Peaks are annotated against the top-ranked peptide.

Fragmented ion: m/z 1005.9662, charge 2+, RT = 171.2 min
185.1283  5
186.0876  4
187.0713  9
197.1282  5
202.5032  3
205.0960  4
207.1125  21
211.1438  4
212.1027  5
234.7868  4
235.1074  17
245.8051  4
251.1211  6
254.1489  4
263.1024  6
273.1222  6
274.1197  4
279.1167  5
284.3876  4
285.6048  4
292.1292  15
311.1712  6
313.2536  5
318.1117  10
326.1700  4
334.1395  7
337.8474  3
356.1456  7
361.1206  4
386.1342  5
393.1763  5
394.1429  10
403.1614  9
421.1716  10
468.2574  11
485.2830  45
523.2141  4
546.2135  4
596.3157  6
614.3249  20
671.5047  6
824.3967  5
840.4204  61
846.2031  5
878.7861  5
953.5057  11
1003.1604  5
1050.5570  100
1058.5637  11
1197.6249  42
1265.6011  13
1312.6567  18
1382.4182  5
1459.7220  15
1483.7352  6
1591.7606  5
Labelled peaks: 485.2830 -> y4, 614.3249 -> y5 +E, 840.4204 -> y7 +PE, 953.5057 -> y8 +L, 1050.5570 -> y9 +P, 1197.6249 -> y10 +F, 1312.6567 -> y11 +D, 1459.7220 -> y12 +F, 235.1074 -> b2 +SF, 292.1292 -> b3 +G, 421.1716 -> b4 +E, 468.2574 -> y4-NH3, 596.3157 -> y5-H2O, 274.1197 -> b3-H2O, 403.1614 -> b4-H2O, 207.1125 -> a2, 393.1763 -> a4, 187.0713 -> int. GE, 205.0960 -> int. FG, 211.1438 -> int. PL, 212.1027 -> int. PN, 251.1211 -> int. MF-CO, 263.1024 -> int. FD, 279.1167 -> int. MF, 311.1712 -> int. PNV, 318.1117 -> int. GEM, 334.1395 -> int. FGE, 356.1456 -> int. PEE, 394.1429 -> int. MFD
First choice: SFGEMFDFPLPEEPNVR (confidence 0.99)
PTMs: none
Chemical formula: C92H131N21O28S
Calculated monoisotopic mass: 2009.9193 Da
Mass error: -0.7 ppm
Intensity explained: 78%
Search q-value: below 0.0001
Protein: Serine protease (CT1447, Q8KCH4)
Position in protein: 104-120
Precursor neutral mass: 2009.918 Da

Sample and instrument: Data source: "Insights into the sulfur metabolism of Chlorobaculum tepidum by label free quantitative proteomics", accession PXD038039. The sample analysed here came from Chlorobaculum tepidum TLS. Recorded for this sample: material: whole cell lysate; time: 40 hours post incubation. enzyme=trypsin. Fragmentation type: HCD.